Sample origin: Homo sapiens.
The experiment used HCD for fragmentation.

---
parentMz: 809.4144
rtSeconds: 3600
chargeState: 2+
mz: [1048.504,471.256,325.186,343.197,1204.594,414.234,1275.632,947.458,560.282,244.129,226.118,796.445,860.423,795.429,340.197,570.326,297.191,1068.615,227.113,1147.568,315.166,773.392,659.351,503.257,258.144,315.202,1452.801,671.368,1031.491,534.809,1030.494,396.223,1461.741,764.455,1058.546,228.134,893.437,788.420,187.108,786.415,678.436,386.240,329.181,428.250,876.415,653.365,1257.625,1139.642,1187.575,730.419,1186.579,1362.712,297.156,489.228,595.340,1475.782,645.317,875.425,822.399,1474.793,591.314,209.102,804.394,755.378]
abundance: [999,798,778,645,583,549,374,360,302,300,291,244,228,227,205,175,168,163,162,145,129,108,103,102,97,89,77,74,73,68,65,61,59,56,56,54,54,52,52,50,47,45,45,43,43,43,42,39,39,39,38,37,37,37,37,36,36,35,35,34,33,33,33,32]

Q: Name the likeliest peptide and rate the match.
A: [Carbamyl]-ISVAGVTSSNVGYLAH
Conf.: firm, 99%

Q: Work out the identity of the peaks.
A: internal SV 187.11 | y2-H2O 209.10 | b2-H2O 226.12 | y2 227.11 | internal VAG 228.13 | b2 244.13 | internal SVA 258.14 | internal SVAG 315.17 | a3 315.20 | b3-H2O 325.19 | internal AGVT 329.18 | y3 340.20 | b3 343.20 | a4 386.24 | b4-H2O 396.22 | b4 414.23 | b5 471.26 | y4 503.26 | y5 560.28 | b6 570.33 | b7-H2O 653.37 | y6 659.35 | b7 671.37 | y7 773.39 | y8 860.42 | y9 947.46 | y10-H2O 1030.49 | y10-H2O M+1 1031.49 | y10 1048.50 | b11 1058.55 | y11 1147.57 | y12-H2O 1186.58 | y12-NH3 1187.58 | y12 1204.59 | y13-H2O 1257.63 | y13 1275.63 | y15 1461.74

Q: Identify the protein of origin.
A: Aspartate aminotransferase, mitochondrial (GOT2, P00505), residues 408 to 423.